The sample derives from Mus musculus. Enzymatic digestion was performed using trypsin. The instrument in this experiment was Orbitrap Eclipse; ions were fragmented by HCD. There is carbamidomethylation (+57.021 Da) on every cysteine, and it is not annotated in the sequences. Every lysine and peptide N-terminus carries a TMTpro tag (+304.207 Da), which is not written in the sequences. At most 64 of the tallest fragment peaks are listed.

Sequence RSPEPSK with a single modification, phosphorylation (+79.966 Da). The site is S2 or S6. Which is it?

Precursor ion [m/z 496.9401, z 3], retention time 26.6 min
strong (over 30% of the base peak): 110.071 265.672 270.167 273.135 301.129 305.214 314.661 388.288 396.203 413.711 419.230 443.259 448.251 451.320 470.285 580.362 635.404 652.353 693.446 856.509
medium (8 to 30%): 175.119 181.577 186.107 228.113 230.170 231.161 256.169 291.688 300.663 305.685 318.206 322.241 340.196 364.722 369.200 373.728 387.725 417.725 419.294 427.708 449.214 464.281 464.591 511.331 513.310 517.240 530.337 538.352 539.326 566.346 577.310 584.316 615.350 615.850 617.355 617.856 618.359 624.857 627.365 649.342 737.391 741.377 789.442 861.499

The site is S2: RS(ph)PEPSK. It is S2, and not S6, that fits b2^2 at 314.661, b4^2 at 427.708 and y3 at 635.404.

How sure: high
Marked peaks: 231.161 -> b1^2, 265.672 -> b2-H3PO4^2, 305.214 -> intact tag, 314.661 -> b2^2, 318.206 -> y3^2, 427.708 -> b4^2, 451.320 -> y1, 464.281 -> precursor-H3PO4^3, 530.337 -> b2-H3PO4, 538.352 -> y2, 635.404 -> y3, 861.499 -> y5